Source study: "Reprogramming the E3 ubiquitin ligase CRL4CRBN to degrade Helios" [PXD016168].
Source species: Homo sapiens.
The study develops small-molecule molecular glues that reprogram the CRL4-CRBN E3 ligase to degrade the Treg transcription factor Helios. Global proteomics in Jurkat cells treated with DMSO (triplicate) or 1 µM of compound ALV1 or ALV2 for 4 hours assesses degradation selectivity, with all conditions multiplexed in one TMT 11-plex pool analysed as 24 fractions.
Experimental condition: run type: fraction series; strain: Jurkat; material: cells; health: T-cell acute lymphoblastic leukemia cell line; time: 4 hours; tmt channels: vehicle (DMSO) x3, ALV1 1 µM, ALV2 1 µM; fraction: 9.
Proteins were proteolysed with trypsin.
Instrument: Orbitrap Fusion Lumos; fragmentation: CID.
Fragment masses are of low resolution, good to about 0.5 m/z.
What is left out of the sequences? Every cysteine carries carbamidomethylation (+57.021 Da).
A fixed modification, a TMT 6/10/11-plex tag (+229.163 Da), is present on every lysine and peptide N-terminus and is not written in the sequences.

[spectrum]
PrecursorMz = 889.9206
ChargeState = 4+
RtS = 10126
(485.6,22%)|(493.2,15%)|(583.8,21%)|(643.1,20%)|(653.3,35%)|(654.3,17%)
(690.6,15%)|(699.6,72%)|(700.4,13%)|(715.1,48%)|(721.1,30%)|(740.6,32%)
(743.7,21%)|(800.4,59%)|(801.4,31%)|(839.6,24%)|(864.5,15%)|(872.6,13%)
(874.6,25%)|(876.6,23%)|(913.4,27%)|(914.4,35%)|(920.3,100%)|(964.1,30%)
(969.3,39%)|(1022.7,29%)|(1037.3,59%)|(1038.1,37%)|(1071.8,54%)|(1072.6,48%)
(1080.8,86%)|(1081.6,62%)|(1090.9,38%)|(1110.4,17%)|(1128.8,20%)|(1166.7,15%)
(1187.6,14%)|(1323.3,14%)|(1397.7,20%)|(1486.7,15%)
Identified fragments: 493.2 is y4+ | 653.3 is y5+ | 654.3 is y5+ iso1 | 699.6 is y12++ | 715.1 is b11++ | 721.1 is b17+++ | 800.4 is y6+ | 801.4 is y6+ iso1 | 839.6 is b21+++ | 874.6 is b14-H2O++ | 913.4 is y7+ | 1037.3 is b16++ | 1080.8 is b17++ | 1397.7 is y12+
Top candidate: AYNHLDELTAAHSLCFSPDGSQLFCGFNR [90%]
PTMs: only the fixed ones | Calculated monoisotopic mass: 3555.6503 Da | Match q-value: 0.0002 | From protein: Telomerase Cajal body protein 1 (WRAP53, Q9BUR4) | Position in protein: 270-298 | Organism: Homo sapiens | Neutral mass: 3555.653 Da | Residues whose order the peaks leave open: A1-A11, H12-F16, P18-S21, G26-R29